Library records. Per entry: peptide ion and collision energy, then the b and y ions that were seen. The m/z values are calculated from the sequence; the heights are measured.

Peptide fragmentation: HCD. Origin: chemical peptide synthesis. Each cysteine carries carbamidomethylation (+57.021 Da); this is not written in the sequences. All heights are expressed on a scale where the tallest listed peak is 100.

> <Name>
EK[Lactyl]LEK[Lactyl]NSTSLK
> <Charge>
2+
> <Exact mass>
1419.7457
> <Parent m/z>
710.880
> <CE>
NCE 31
1091.59 (82) <y9>
1074.53 (1) <b8>
978.51 (63) <y8>
973.48 (6) <b7>
886.45 (1) <b6>
849.47 (63) <y7>
772.41 (1) <b5>
649.35 (43) <y6>
646.36 (13) <y10^2>
581.29 (5) <b9^2>
572.29 (3) <b4>
546.30 (12) <y9^2>
535.31 (24) <y5>
489.76 (1) <y8^2>
448.28 (8) <y4>
443.25 (17) <b3>
425.24 (55) <y7^2>
347.23 (15) <y3>
330.17 (70) <b2>
260.20 (11) <y2>
147.11 (100) <y1>

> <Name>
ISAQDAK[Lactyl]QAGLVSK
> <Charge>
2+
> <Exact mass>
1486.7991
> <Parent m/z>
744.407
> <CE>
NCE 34
1374.72 (23) <y13>
1287.69 (25) <y12>
1216.65 (27) <y11>
1088.59 (100) <y10>
1042.52 (9) <b10>
973.57 (57) <y9>
914.46 (3) <b8>
902.53 (67) <y8>
786.40 (4) <b7>
702.41 (51) <y7>
644.35 (2) <y12^2>
608.83 (5) <y11^2>
586.28 (10) <b6>
574.36 (63) <y6>
515.25 (14) <b5>
503.32 (47) <y5>
493.25 (2) <b9^2>
451.77 (4) <y8^2>
446.30 (14) <y4>
400.22 (15) <b4>
333.21 (41) <y3>
272.16 (13) <b3>
234.14 (84) <y2>
201.12 (31) <b2>
147.11 (37) <y1>

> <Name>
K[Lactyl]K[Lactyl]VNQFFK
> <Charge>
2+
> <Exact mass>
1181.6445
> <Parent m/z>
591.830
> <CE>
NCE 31
982.54 (31) <y7>
889.48 (8) <b6>
782.42 (100) <y6>
742.41 (17) <b5>
683.35 (35) <y5>
569.31 (17) <y4>
500.31 (24) <b3>
491.77 (6) <y7^2>
441.25 (26) <y3>
401.24 (57) <b2>
371.71 (9) <b5^2>
342.18 (65) <y5^2>
307.68 (4) <b4^2>
294.18 (43) <y2>
147.11 (90) <y1>

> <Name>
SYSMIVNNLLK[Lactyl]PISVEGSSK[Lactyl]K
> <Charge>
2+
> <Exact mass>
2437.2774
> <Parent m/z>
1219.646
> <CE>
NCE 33
1529.88 (4) <y13>
1416.79 (12) <y12>
1303.71 (18) <y11>
1103.59 (100) <y10>
1022.50 (4) <b9>
909.41 (4) <b8>
893.46 (33) <y8>
806.43 (9) <y7>
707.36 (19) <y6>
582.26 (4) <b5>
578.31 (28) <y5>
521.29 (4) <y4>
469.18 (8) <b4>
434.26 (6) <y3>
347.23 (8) <y2>
338.13 (25) <b3>
251.10 (11) <b2>
147.11 (2) <y1>

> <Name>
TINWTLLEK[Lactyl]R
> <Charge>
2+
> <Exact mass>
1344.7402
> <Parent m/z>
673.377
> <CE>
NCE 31
1244.70 (1) <y9>
1131.62 (76) <y8>
1017.57 (47) <y7>
831.49 (100) <y6>
730.45 (54) <y5>
729.39 (4) <b6>
617.36 (49) <y4>
566.31 (1) <y8^2>
515.26 (8) <b4>
504.28 (46) <y3>
375.24 (32) <y2>
329.18 (54) <b3>
215.14 (59) <b2>
175.12 (26) <y1>

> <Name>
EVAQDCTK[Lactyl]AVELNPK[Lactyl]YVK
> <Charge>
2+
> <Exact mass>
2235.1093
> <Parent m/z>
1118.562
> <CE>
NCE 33
1533.85 (16) <y12>
1432.80 (18) <y11>
1232.69 (44) <y10>
1161.65 (49) <y9>
1062.58 (54) <y8>
933.54 (27) <y7>
820.46 (46) <y6>
706.41 (100) <y5>
609.36 (6) <y4>
543.24 (7) <b5>
409.24 (18) <y3>
300.16 (8) <b3>
246.18 (6) <y2>
229.12 (22) <b2>
147.11 (17) <y1>

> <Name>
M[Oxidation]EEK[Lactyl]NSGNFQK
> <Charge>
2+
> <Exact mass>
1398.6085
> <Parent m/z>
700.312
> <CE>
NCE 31
1252.58 (22) <y10>
1125.45 (1) <b9>
1123.54 (50) <y9>
994.50 (57) <y8>
978.38 (2) <b8>
807.32 (2) <b6>
794.38 (100) <y7>
720.29 (3) <b5>
680.34 (78) <y6>
606.24 (15) <b4>
593.30 (49) <y5>
563.23 (3) <b9^2>
562.27 (1) <y9^2>
536.28 (24) <y4>
497.75 (6) <y8^2>
422.24 (35) <y3>
406.13 (63) <b3>
404.16 (5) <b6^2>
360.65 (1) <b5^2>
297.16 (5) <y5^2>
277.09 (98) <b2>
275.17 (36) <y2>
147.11 (83) <y1>

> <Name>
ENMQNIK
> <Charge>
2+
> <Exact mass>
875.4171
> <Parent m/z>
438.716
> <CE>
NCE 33
502.30 (69) <y4>
374.24 (83) <y3>
244.09 (100) <b2>
147.11 (94) <y1>

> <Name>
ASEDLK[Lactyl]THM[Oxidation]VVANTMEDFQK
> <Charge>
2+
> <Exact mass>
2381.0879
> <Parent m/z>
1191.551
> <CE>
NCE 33
1299.62 (37) <b11>
1281.61 (56) <y11>
1200.56 (67) <b10>
1182.55 (100) <y10>
1101.49 (34) <b9>
1083.48 (94) <y9>
954.45 (99) <b8>
797.35 (50) <y6>
666.31 (52) <y5>
537.27 (50) <y4>
516.23 (33) <b5>
422.24 (88) <y3>
403.15 (49) <b4>
147.11 (30) <y1>

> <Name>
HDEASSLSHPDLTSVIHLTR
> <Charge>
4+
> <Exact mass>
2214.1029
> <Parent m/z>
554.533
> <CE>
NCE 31
1251.71 (1) <y11>
1154.65 (1) <y10>
964.41 (1) <b9>
926.54 (2) <y8>
845.41 (5) <b16^2>
827.35 (3) <b8>
825.49 (8) <y7>
788.87 (3) <b15^2>
738.46 (4) <y6>
694.89 (4) <y12^2>
645.29 (4) <b12^2>
639.39 (16) <y5>
627.24 (1) <b6>
626.36 (17) <y11^2>
609.63 (2) <b17^3>
588.75 (3) <b11^2>
530.30 (6) <y14^3>
526.31 (24) <y4>
520.32 (2) <y9^2>
482.71 (7) <b9^2>
453.17 (4) <b4>
417.91 (1) <y11^3>
389.25 (12) <y3>
382.14 (1) <b3>
370.66 (3) <b7^2>
347.21 (12) <y9^3>
322.14 (1) <b9^3>
320.20 (2) <y5^2>
276.17 (8) <y2>
263.66 (4) <y4^2>
253.09 (7) <b2>
227.09 (3) <b4^2>
175.12 (100) <y1>
127.05 (3) <b2^2>

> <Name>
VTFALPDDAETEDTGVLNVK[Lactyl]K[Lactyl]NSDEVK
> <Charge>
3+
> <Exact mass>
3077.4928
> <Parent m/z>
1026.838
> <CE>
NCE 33
1417.75 (39) <y11>
1304.67 (52) <y10>
1190.63 (32) <y9>
1091.56 (100) <y8>
1010.51 (51) <y17^2>
891.44 (51) <y7>
691.33 (32) <y6>
577.28 (24) <y5>
532.31 (38) <b5>
419.23 (43) <b4>
348.19 (29) <b3>
201.12 (30) <b2>
147.11 (50) <y1>